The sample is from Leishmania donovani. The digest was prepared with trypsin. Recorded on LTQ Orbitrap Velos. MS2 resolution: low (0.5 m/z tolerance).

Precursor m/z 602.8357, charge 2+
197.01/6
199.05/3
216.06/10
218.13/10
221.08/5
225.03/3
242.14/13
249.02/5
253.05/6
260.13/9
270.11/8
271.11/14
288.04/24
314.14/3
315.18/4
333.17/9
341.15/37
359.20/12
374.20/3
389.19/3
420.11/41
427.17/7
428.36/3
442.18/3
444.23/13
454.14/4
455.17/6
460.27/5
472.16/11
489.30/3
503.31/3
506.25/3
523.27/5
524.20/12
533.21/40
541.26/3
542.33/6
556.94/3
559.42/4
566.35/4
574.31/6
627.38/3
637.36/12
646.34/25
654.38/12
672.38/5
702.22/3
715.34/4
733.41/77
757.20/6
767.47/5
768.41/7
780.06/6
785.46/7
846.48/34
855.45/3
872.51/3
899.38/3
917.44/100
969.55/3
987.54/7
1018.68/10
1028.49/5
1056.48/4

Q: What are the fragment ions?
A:
m/z 218.13: y2 +AK
m/z 333.17: y3 +D
m/z 420.11: y4 +S
m/z 533.21: y5 +L
m/z 646.34: y6 +L
m/z 733.41: y7 +S
m/z 846.48: y8 +L
m/z 917.44: y9 +A
m/z 1018.68: y10 +T
m/z 288.04: b2 +WT
m/z 359.20: b3 +A
m/z 472.16: b4 +L
m/z 672.38: b6 +SL
m/z 785.46: b7 +L
m/z 872.51: b8 +S
m/z 987.54: b9 +D
m/z 315.18: y3-H2O
m/z 715.34: y7-H2O
m/z 270.11: b2-H2O
m/z 271.11: b2-NH3
m/z 341.15: b3-H2O
m/z 454.14: b4-H2O
m/z 541.26: b5-H2O
m/z 654.38: b6-H2O
m/z 767.47: b7-H2O
m/z 969.55: b9-H2O
m/z 260.13: a2
m/z 444.23: a4

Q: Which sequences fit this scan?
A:
  WTALSLLSDAK | firm, 99%

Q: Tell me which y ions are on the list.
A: y2, y3, y4, y5, y6, y7, y8, y9 and y10.

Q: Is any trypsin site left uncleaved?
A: The peptide contains none.

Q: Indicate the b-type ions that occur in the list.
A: b2, b3, b4, b6, b7, b8 and b9.